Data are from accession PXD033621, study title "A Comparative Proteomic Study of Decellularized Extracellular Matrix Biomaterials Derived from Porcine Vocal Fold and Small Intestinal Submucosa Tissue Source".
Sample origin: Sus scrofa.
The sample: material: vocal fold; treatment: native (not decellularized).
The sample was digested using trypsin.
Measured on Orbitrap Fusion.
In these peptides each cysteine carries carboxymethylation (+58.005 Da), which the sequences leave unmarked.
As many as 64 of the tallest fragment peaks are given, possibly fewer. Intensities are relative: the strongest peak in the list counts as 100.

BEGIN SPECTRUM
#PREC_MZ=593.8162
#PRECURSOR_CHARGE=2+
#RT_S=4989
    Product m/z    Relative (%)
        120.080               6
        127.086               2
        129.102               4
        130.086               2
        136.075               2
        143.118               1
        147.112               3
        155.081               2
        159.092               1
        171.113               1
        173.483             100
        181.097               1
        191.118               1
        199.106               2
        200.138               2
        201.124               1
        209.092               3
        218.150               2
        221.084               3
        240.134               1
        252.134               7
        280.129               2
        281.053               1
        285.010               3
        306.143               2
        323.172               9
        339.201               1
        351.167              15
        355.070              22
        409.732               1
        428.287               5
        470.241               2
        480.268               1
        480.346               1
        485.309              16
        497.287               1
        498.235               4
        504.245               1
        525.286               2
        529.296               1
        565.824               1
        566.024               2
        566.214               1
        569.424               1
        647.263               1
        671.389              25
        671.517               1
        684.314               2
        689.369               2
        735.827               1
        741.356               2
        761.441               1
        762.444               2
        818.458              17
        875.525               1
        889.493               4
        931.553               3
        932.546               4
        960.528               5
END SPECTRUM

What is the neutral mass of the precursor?
Subtract 1.00728 from the m/z and multiply the result by 2: 1185.618 Da.

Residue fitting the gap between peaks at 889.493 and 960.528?
Between the peaks lies a gap of 71.035, matching alanine (A), for which the residue mass is 71.037.

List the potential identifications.
1. EPAAFWGPLAK, probability 99%

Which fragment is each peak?
147.112	y1
218.150	y2
428.287	y4
485.309	y5
671.389	y6
818.458	y7
409.732	y7++
889.493	y8
960.528	y9
529.296	y10++
129.102	y1-H2O
130.086	y1-NH3
200.138	y2-H2O
201.124	y2-NH3
209.092	b2-H2O
280.129	b3-H2O
351.167	b4-H2O
498.235	b5-H2O
684.314	b6-H2O
199.106	a2
240.134	internal-PAA
339.201	internal-GPLA
120.080	imm(F)
159.092	imm(W)